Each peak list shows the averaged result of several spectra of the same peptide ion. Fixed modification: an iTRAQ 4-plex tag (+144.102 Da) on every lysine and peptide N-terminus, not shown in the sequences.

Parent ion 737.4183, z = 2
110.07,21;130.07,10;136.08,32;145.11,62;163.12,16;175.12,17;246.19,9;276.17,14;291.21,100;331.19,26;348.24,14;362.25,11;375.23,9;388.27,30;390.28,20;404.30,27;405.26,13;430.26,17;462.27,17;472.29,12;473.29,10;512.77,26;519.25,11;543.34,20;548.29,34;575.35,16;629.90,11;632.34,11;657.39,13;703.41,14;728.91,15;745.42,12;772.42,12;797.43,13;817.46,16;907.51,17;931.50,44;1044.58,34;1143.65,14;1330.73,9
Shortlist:
- WVLNNQLSSIR | very strong
Modifications: only the fixed ones
Molecular formula: C63[13C]3H108N19[15N]O18
Calculated monoisotopic mass: 1472.8221 Da
Intensity explained: 40%
Bond coverage: 9 of 10
Stretches of unproven order: S9-I10
Fragment annotation:
| m/z | ion |
|---|---|
| 145.11 | cleaved tag |
| 175.12 | y1+ |
| 331.19 | b1+ |
| 375.23 | y3+ |
| 430.26 | b2+ |
| 462.27 | y4+ |
| 543.34 | b3+ |
| 575.35 | y5+ |
| 657.39 | b4+ |
| 703.41 | y6+ |
| 728.91 | precursor-NH3++ |
| 817.46 | y7+ |
| 931.50 | y8+ |
| 1044.58 | y9+ |
| 1143.65 | y10+ |

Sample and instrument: The biological source of the sample is Plasmodium falciparum. Fragmented using HCD.